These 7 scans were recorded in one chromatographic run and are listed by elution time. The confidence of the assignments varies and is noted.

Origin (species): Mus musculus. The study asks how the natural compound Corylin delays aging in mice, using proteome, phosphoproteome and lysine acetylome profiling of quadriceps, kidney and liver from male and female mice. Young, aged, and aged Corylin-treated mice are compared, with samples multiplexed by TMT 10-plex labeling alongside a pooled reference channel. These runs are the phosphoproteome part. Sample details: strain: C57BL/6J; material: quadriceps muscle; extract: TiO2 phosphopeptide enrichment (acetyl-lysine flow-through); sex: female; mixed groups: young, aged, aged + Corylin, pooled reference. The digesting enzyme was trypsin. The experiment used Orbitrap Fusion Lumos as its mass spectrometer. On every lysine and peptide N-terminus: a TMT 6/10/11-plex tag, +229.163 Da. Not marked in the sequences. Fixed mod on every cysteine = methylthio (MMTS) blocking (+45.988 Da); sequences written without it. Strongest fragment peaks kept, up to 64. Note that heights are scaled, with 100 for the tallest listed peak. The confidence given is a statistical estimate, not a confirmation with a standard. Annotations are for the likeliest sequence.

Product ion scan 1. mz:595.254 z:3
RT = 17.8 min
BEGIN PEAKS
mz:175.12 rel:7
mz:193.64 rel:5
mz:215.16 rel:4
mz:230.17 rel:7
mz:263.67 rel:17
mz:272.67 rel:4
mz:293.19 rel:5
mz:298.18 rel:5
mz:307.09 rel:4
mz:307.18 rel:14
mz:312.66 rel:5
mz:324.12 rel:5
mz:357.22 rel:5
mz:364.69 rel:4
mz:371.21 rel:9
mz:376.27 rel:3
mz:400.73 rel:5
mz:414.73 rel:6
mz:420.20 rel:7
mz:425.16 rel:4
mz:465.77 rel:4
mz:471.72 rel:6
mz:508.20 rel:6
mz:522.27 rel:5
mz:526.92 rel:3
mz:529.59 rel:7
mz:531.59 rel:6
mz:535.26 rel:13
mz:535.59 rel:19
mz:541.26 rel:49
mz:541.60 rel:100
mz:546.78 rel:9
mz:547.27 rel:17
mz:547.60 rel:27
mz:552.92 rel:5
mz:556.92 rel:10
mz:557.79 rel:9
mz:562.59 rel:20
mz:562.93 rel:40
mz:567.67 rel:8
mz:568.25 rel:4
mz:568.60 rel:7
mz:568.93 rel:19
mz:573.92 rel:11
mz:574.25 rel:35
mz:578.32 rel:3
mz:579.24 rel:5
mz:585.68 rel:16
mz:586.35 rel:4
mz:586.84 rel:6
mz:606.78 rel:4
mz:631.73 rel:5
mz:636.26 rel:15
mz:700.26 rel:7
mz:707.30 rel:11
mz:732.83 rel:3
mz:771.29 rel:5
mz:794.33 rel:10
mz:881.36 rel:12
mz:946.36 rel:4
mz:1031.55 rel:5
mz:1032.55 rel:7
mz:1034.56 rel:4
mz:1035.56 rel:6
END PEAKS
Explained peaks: y1 = 175.12 | y2 = 324.12 | y3 = 425.16 | y6 = 700.26 | y7 = 771.29 | b1^2 = 193.64 | b3^2 = 312.66 | b5^2 = 420.20 | b10^2 = 606.78 | y2-NH3 = 307.09 | y4-CH4SO = 508.20 | y5-CH4SO = 579.24 | y6-CH4SO = 636.26 | y7-CH4SO = 707.30 | y8-CH4SO = 794.33 | y9-CH4SO = 881.36 | b3-H3PO4^2 = 263.67 | b4-H3PO4^2 = 307.18 | b5-H3PO4^2 = 371.21 | b6-H3PO4^2 = 414.73 | b9-H3PO4^2 = 522.27 | b10-H3PO4^2 = 557.79 | p-H3PO4^3 = 562.59 | p-CH4SO^3 = 573.92 | whole tag = 230.17 | p-H3PO4^3 M+1 = 562.93
Hits:
#1 RAS[Phospho]SQSSAGAM[Oxidation]TCR [probable, 90%]
#2 RASS[Phospho]QSSAGAM[Oxidation]TCR [unlikely, 5%]
The peaks do not settle the modification site.

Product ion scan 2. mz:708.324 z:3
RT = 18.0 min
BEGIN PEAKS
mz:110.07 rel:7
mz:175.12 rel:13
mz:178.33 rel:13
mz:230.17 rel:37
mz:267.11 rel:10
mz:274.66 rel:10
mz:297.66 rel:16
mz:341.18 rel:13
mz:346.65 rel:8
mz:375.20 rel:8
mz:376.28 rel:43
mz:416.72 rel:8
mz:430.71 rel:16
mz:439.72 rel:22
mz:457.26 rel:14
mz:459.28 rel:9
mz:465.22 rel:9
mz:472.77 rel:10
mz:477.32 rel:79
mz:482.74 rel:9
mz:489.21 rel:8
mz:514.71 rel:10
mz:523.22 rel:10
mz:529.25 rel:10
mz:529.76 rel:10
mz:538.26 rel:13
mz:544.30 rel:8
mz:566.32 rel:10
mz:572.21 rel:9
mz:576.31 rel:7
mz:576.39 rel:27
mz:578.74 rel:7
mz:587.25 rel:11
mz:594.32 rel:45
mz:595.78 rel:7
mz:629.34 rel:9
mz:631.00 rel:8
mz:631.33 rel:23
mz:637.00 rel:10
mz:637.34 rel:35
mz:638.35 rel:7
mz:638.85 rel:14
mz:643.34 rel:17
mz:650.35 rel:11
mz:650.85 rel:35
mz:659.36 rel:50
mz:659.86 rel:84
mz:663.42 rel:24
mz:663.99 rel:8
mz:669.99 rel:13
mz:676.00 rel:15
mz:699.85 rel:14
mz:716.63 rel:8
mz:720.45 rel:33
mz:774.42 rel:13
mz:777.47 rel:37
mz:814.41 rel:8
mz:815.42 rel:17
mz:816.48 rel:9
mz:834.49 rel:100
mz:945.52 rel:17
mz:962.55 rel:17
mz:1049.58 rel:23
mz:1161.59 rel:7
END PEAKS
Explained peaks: y1 = 376.28 | y2 = 477.32 | y3 = 576.39 | y4 = 663.42 | y5 = 720.45 | y6 = 777.47 | y7 = 834.49 | y8 = 962.55 | y9 = 1049.58 | b4^2 = 346.65 | y7-H2O = 816.48 | y8-NH3 = 945.52 | y8-H2O^2 = 472.77 | b3-H3PO4 = 457.26 | b4-H3PO4 = 594.32 | b4-H3PO4^2 = 297.66 | b5-H3PO4^2 = 341.18 | b8-H2O^2 = 572.21 | imm. H = 110.07 | whole tag = 230.17
Hits:
#1 ASS[Phospho]HSS[Phospho]QSQGGGSVTK [possible, 55%]
#2 AS[Phospho]SHSS[Phospho]QSQGGGSVTK [unlikely, 25%]
#3 ASS[Phospho]HS[Phospho]SQSQGGGSVTK [unlikely, 10%]
The peaks do not settle the modification site.

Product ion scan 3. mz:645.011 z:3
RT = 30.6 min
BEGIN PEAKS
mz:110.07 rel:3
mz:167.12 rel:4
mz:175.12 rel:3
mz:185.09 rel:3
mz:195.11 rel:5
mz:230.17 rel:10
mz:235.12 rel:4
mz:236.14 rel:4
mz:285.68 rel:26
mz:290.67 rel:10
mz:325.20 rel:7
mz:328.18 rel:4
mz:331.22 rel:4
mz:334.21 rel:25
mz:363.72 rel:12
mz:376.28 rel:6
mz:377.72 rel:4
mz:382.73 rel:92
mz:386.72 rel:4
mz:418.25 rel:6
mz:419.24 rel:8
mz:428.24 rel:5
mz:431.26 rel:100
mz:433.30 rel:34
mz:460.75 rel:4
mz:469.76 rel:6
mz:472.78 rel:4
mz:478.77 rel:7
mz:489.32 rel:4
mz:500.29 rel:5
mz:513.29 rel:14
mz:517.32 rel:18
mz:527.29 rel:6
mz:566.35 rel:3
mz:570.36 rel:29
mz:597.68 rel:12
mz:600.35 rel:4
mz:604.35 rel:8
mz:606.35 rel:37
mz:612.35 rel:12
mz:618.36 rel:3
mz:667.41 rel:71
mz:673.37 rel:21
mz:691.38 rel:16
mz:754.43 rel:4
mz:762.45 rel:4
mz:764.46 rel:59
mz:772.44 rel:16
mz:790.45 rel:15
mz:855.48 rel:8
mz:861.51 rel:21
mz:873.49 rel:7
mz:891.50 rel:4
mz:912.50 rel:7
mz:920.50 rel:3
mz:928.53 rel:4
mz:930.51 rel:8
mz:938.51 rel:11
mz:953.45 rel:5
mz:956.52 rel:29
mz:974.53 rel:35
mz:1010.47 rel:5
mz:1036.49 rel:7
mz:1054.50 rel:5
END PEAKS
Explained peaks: y1 = 376.28 | y2 = 433.30 | y3 = 570.36 | y3^2 = 285.68 | y4 = 667.41 | y4^2 = 334.21 | y5 = 764.46 | y5^2 = 382.73 | y6 = 861.51 | y6^2 = 431.26 | b1 = 331.22 | b2 = 418.25 | b3 = 517.32 | b4 = 604.35 | b5 = 691.38 | b6 = 790.45 | b7 = 891.50 | y7-H3PO4^2 = 472.78 | b5-H2O = 673.37 | b6-H2O = 772.44 | b7-H2O = 873.49 | b8-H3PO4 = 974.53 | b8-H2O = 1054.50 | a3 = 489.32 | a6 = 762.45 | p-H3PO4^3 = 612.35 | int. PP-CO = 167.12 | int. PP = 195.11 | int. PH = 235.12 | imm. H = 110.07 | whole tag = 230.17
Hits:
#1 TSVSSVTT[Phospho]PPPHGK [confident, 98%]

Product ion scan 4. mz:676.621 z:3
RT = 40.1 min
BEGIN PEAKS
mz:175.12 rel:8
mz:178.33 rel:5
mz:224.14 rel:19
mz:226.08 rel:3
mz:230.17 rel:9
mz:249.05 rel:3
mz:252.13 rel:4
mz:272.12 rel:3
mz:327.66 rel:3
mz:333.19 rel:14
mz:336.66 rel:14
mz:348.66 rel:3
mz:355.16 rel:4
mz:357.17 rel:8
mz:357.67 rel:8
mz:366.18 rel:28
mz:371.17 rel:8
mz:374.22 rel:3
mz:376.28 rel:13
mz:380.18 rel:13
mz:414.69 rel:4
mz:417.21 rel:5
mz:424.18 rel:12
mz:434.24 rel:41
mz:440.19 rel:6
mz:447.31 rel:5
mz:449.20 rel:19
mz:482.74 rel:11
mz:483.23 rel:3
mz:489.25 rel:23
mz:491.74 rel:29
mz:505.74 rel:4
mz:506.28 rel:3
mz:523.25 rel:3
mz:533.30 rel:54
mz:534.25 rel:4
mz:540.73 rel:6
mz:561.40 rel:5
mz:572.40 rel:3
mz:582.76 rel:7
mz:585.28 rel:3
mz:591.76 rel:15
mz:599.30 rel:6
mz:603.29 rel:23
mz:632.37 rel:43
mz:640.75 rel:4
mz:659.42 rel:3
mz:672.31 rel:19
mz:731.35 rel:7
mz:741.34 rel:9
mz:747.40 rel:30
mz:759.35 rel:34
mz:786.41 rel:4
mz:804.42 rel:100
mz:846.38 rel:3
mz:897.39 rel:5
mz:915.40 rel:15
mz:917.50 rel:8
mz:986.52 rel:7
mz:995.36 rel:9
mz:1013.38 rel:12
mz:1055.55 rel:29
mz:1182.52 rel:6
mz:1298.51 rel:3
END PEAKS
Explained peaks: y1 = 175.12 | y3 = 333.19 | y4 = 434.24 | y5 = 533.30 | y6 = 632.37 | y7 = 747.40 | y8 = 804.42 | y9 = 917.50 | b2 = 374.22 | b3 = 489.25 | b4 = 603.29 | y4-NH3 = 417.21 | y8-H2O = 786.41 | y10-H3PO4 = 986.52 | b4-H2O = 585.28 | b5-H3PO4 = 672.31 | b6-H3PO4 = 759.35 | b7-H3PO4 = 846.38 | b8-H3PO4 = 1013.38 | b11-H3PO4 = 1298.51 | int. GDV = 272.12 | whole tag = 230.17
Hits:
#1 SGDNS[Phospho]SSS[Phospho]LGDVVTGTR [probable, 90%]

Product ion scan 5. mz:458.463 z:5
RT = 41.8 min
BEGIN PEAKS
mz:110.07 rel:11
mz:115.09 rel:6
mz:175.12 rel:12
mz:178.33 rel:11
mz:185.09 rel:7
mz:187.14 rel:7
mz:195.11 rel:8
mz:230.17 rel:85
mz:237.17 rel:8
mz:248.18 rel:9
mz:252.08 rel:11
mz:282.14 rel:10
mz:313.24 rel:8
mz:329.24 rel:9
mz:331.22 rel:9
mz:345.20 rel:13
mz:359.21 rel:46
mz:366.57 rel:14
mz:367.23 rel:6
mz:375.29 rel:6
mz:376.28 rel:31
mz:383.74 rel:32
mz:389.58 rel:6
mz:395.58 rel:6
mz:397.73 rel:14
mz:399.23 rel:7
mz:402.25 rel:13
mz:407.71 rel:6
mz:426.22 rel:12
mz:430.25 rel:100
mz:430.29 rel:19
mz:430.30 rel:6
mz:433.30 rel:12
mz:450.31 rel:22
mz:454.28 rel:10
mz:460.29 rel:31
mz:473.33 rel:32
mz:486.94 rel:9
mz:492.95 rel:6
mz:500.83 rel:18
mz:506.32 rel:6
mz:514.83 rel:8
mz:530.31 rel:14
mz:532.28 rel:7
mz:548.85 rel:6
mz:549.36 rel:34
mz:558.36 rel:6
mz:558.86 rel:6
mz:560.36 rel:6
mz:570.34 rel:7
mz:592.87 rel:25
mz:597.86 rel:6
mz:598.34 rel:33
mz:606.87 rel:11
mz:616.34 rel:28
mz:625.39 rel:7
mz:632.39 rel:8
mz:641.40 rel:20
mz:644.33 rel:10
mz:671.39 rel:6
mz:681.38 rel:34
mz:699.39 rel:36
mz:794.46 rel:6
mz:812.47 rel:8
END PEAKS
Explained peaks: y1 = 376.28 | y2 = 473.33 | y2^2 = 237.17 | y6^3 = 399.23 | y9^3 = 492.95 | b1 = 359.21 | b2 = 430.25 | b4 = 598.34 | b5 = 699.39 | b6 = 812.47 | y4-H3PO4^2 = 450.31 | y5-H3PO4^2 = 500.83 | y6-H3PO4^2 = 549.36 | y7-H3PO4^2 = 592.87 | y8-H3PO4^2 = 641.40 | b5-H2O = 681.38 | b6-H2O = 794.46 | a1 = 331.22 | a2 = 402.25 | a4 = 570.34 | a5 = 671.39 | int. PS = 185.09 | int. PP = 195.11 | int. PPS = 282.14 | whole tag = 230.17
Hits:
#1 EAPATLPPSPTKS[Phospho]PK [likely, 75%]
#2 EAPATLPPSPT[Phospho]KSPK [unlikely, 15%]
#3 EAPATLPPS[Phospho]PTKSPK [unlikely, 5%]
The peaks do not settle the modification site.

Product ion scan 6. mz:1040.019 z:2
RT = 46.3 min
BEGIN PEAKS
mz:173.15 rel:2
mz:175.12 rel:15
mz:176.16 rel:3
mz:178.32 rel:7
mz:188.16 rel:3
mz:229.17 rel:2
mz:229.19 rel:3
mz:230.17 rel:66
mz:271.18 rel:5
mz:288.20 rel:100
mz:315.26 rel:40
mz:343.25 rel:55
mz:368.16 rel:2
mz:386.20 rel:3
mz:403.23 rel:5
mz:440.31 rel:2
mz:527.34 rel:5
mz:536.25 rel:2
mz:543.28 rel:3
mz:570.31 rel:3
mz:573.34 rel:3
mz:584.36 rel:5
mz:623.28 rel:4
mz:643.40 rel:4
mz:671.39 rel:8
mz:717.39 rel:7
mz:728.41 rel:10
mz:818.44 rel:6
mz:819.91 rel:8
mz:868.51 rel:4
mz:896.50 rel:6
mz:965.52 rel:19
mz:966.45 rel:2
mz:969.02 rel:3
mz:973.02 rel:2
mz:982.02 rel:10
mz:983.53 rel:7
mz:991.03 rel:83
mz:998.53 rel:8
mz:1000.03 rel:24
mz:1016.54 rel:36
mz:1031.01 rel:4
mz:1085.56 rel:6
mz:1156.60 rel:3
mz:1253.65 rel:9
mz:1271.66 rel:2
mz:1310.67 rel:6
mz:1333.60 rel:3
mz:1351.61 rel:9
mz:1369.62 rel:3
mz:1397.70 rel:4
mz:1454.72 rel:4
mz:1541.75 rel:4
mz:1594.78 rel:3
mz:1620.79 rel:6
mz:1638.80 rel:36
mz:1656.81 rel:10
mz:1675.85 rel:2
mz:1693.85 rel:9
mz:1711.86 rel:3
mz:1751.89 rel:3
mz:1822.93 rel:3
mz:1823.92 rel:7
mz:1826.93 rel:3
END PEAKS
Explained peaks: y1 = 175.12 | y2 = 288.20 | y3 = 403.23 | y5 = 573.34 | y7 = 717.39 | y8 = 818.44 | y10 = 1016.54 | b1 = 343.25 | b2 = 440.31 | b3 = 527.34 | b4 = 584.36 | b5 = 671.39 | b6 = 728.41 | b8 = 896.50 | y2-NH3 = 271.18 | y3-NH3 = 386.20 | y10-H2O = 998.53 | y11-H3PO4 = 1085.56 | y11-H3PO4^2 = 543.28 | y12-H3PO4 = 1156.60 | y13-H3PO4 = 1253.65 | y14-H3PO4 = 1310.67 | y15-H3PO4 = 1397.70 | y16-H3PO4 = 1454.72 | y17-H3PO4 = 1541.75 | y18-H3PO4 = 1638.80 | y18-H3PO4^2 = 819.91 | b9-H3PO4 = 965.52 | b17-H3PO4 = 1693.85 | a1 = 315.26 | a5 = 643.40 | a8 = 868.51 | p-H3PO4^2 = 991.03 | p-H2O^2 = 1031.01 | whole tag = 230.17
Hits:
#1 LPSGSGPAS[Phospho]PTTGSAVDIR [probable, 95%]

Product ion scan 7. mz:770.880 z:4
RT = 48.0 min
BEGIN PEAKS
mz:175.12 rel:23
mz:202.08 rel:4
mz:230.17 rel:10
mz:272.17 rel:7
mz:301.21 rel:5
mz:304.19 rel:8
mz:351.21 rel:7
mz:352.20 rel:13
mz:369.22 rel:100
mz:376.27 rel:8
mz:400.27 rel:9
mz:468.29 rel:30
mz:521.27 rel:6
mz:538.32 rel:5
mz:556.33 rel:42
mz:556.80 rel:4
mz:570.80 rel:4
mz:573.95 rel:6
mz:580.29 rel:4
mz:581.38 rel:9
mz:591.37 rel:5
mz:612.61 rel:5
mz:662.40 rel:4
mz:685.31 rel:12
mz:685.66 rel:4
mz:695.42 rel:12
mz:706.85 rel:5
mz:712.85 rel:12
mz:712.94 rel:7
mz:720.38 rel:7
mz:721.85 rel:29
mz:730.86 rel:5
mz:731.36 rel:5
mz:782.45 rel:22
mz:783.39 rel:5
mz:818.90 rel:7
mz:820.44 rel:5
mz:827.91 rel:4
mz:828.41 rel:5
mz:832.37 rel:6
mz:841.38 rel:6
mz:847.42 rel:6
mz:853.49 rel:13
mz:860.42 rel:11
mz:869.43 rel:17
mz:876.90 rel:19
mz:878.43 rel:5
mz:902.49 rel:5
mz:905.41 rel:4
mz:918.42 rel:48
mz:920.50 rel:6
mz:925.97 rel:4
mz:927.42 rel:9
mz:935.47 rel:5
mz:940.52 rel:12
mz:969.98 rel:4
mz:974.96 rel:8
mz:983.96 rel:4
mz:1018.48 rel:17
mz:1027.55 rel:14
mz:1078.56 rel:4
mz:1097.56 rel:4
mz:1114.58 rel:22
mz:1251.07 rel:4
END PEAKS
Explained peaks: y1 = 175.12 | y2 = 272.17 | y3 = 369.22 | y4 = 468.29 | y5 = 581.38 | y6 = 695.42 | y7 = 782.45 | y8 = 853.49 | y9 = 940.52 | y10 = 1027.55 | y11 = 1114.58 | b1 = 301.21 | b2 = 400.27 | b10^2 = 685.31 | b14^2 = 841.38 | b15^2 = 876.90 | b16^2 = 927.42 | b17^2 = 983.96 | y3-H2O = 351.21 | y3-NH3 = 352.20 | y11-NH3 = 1097.56 | b4-H3PO4 = 556.33 | b8-H3PO4 = 1018.48 | b14-H2O^2 = 832.37 | b15-H3PO4^2 = 827.91 | b16-H3PO4^2 = 878.43 | b16-H2O^2 = 918.42 | b17-H2O^2 = 974.96 | int. SN = 202.08 | whole tag = 230.17 | b15-H3PO4^2 M+1 = 828.41
Hits:
#1 AVSS[Phospho]PPTS[Phospho]PRPGSAATISSSASNIVPPR [likely, 70%]
#2 AVS[Phospho]SPPTS[Phospho]PRPGSAATISSSASNIVPPR [unlikely, 15%]
#3 AVSS[Phospho]PPT[Phospho]SPRPGSAATISSSASNIVPPR [unlikely, 5%]
The peaks do not settle the modification site.